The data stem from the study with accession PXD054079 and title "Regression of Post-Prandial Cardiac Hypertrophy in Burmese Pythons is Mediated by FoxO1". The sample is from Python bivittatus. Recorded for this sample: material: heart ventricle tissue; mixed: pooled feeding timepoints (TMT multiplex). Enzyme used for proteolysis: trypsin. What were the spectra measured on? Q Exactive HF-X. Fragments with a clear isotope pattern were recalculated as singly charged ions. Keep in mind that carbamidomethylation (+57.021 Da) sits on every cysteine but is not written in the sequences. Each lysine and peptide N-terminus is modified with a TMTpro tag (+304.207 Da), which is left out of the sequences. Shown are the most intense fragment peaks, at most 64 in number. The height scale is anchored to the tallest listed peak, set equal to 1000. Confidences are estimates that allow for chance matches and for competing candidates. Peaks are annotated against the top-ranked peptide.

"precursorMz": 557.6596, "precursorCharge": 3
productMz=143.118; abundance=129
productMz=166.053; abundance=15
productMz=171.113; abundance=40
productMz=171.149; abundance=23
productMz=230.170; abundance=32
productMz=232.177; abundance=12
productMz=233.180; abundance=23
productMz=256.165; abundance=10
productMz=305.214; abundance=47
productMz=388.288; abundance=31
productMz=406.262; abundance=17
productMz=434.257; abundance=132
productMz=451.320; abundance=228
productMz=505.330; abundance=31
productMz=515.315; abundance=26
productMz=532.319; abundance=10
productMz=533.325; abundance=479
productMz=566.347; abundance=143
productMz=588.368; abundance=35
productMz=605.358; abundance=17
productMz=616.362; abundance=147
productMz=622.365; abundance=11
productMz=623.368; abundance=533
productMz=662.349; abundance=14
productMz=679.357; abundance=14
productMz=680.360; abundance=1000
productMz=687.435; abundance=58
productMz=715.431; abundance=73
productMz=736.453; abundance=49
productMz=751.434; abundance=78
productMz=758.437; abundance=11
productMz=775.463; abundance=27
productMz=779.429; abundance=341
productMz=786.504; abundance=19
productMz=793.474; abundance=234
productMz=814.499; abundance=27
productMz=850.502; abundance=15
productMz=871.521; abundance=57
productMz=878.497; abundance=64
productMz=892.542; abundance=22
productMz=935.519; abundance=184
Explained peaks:
  451.32 y1 +K
  566.35 y2 +D
  623.37 y3 +G
  736.45 y4 +I
  793.47 y5 +G
  892.54 y6 +V
  434.26 b1 +E
  533.33 b2 +V
  680.36 b3 +M(+15.99)
  779.43 b4 +V
  878.50 b5 +V
  935.52 b6 +G
  605.36 y3-H2O
  775.46 y5-H2O
  515.32 b2-H2O
  616.36 b3-CH4SO
  662.35 b3-H2O
  715.43 b4-CH4SO
  814.50 b5-CH4SO
  871.52 b6-CH4SO
  406.26 a1
  505.33 a2
  751.43 a4
  850.50 a5
  143.12 int(GI-CO)
  171.11 int(GI)
  256.17 int(VVG)
  305.21 intact tag
Best hit: EVM(+15.99)VVGIGDK, probability 0.99
Mods: oxidation on M3; Calculated mass: 1669.9570 Da; Error: -0.0 ppm; Intensity explained: 93%; Bonds covered: 9 of 9; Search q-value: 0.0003; Protein: ATP synthase subunit gamma (ATP5F1C, A0A9F2R707); Neutral mass: 1669.957 Da